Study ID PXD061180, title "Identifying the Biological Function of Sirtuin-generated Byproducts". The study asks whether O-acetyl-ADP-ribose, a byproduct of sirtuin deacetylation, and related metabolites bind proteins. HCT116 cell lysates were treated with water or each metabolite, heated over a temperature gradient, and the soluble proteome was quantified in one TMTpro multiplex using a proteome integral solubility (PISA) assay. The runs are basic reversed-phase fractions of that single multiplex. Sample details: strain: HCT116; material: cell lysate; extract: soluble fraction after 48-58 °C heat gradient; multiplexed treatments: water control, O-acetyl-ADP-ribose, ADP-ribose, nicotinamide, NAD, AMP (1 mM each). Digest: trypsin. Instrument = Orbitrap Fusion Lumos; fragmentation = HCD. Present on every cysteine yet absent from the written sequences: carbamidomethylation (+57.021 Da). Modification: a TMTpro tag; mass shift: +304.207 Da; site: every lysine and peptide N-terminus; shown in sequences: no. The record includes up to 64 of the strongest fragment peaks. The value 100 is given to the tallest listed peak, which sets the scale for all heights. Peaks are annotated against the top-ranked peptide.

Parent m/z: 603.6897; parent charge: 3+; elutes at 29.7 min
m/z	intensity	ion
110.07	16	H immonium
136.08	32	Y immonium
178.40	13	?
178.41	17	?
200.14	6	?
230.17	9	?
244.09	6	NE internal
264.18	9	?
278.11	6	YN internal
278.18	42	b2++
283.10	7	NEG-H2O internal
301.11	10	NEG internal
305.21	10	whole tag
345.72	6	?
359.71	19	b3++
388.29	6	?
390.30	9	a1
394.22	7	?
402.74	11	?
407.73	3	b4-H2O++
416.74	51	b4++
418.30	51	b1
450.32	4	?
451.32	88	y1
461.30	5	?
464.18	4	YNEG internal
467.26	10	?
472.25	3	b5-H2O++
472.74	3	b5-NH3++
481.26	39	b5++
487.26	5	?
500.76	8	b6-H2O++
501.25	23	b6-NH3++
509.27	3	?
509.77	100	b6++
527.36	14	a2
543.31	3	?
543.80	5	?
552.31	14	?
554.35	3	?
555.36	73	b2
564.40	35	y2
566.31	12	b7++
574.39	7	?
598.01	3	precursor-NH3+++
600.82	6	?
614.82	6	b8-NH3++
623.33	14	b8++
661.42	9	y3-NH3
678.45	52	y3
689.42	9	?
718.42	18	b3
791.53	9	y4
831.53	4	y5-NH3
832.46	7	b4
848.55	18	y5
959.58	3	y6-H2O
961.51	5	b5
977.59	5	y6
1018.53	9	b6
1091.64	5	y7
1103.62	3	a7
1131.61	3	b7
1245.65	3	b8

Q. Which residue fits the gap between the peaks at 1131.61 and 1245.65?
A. The separation is 114.04, consistent with asparagine (N) at residue mass 114.04.

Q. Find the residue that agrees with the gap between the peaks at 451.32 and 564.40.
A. A residue mass of 113.08, that of leucine or isoleucine (L/I), matches the observed gap of 113.08.

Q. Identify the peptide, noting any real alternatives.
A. LHYNEGLNIK (confident)